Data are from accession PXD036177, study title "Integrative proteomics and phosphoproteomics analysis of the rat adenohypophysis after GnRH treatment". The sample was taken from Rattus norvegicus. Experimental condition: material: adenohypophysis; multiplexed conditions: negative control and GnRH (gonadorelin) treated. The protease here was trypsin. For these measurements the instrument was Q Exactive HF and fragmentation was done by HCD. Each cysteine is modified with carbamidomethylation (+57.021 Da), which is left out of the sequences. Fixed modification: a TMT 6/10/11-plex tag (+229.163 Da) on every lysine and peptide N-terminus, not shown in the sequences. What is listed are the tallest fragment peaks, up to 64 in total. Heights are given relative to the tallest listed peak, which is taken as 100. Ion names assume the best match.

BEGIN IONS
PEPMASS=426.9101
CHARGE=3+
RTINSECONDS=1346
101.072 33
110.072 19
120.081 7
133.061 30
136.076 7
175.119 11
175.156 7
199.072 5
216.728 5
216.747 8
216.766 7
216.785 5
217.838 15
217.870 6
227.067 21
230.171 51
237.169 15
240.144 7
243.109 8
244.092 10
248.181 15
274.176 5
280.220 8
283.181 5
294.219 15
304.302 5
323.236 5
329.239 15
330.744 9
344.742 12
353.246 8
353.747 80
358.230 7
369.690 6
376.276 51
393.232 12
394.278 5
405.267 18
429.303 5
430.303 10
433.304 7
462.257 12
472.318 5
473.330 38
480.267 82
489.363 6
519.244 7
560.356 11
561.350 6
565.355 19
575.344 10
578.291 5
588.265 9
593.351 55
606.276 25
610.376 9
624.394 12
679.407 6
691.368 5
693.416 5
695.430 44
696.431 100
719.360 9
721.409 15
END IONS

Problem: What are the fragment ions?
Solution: 376.276 (y1+ +K) | 473.330 (y2+ +P) | 237.169 (y2++) | 560.356 (y3+ +S) | 519.244 (b2+ +EC) | 606.276 (b3+ +S) | 719.360 (b4+ +L) | 588.265 (b3-H2O+) | 691.368 (a4+) | 230.171 (whole tag)

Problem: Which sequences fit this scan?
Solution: ECSLSPK, high

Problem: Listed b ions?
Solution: b2, b3 and b4.

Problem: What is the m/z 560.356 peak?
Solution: The ion y3+ gives the peak at m/z 560.356; it corresponds to the last 3 residues (SPK), charge 1+.